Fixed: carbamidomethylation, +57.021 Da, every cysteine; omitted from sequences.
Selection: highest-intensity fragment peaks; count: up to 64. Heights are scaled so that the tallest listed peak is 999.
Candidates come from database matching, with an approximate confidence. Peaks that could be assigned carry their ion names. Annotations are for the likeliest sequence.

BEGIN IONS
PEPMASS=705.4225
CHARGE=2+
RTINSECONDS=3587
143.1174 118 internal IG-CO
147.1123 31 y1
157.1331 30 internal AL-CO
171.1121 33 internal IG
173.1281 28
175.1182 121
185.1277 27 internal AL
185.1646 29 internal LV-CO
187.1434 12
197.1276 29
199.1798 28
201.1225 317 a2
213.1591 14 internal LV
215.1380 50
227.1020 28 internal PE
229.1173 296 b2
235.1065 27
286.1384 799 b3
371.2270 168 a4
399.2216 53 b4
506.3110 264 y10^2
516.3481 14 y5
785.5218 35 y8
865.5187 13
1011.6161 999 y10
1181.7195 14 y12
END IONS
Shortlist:
  DIGIPEGLVALGKK, probability 90%
Elemental formula: C64H112N16O19
Precursor mass error: +1.1 ppm
Intensity explained: 91%
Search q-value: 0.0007
Order taken from the database: D1-I2, P5-E6, G7-V9, A10-K13

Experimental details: Digestion was done with trypsin. Acquisition instrument: Q Exactive HF.